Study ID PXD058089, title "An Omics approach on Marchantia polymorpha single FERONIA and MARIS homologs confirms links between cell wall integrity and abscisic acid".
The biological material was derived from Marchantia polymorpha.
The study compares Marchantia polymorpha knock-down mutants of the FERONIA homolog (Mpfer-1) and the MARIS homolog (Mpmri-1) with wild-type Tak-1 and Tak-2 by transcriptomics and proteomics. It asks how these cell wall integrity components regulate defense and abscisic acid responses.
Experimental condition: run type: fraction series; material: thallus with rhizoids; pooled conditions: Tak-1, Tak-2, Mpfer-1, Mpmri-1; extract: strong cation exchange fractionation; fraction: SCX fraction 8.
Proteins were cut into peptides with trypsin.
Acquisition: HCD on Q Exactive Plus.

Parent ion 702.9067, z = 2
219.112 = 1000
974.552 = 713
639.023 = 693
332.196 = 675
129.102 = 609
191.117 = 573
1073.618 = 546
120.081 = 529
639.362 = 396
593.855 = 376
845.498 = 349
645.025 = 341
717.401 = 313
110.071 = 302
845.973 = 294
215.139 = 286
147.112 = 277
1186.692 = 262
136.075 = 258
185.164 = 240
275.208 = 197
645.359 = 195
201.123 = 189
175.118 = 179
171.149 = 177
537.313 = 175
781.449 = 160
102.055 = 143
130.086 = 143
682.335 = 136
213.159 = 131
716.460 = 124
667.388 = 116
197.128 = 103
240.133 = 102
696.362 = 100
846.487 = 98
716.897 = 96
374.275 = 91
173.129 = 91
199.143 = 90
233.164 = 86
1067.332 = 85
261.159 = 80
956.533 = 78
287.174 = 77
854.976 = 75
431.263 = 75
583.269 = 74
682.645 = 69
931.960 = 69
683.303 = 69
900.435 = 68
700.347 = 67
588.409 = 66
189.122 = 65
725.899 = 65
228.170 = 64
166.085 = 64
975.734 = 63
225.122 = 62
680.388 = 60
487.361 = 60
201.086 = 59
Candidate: AFLVEEQTIVKK
Reliability: firm, 99%
Other candidates: nothing close
Mods: none | Formula: C65H109N15O19 | Precursor mass error: -2.5 ppm | Share of listed intensity explained: 59% | Bond coverage: 10 of 11 | Precursor neutral mass: 1403.799 Da
Labelled peaks: imm(E) 102.055; imm(F) 120.081; y1-H2O 129.102; y1-NH3 130.086; y1 147.112; LV-CO internal 185.164; a2 191.117; TI-H2O internal 197.128; LV internal 213.159; TI internal 215.139; b2 219.112; VK internal 228.170; FL-CO internal 233.164; FL internal 261.159; y2 275.208; b3 332.196; y3 374.275; b4 431.263; y4 487.361; y9^2+ 537.313; y5 588.409; y10^2+ 593.855; y11^2+ 667.388; y6 716.460; b8-H2O 900.435; y8-H2O 956.533; y8 974.552; y9 1073.618; y10 1186.692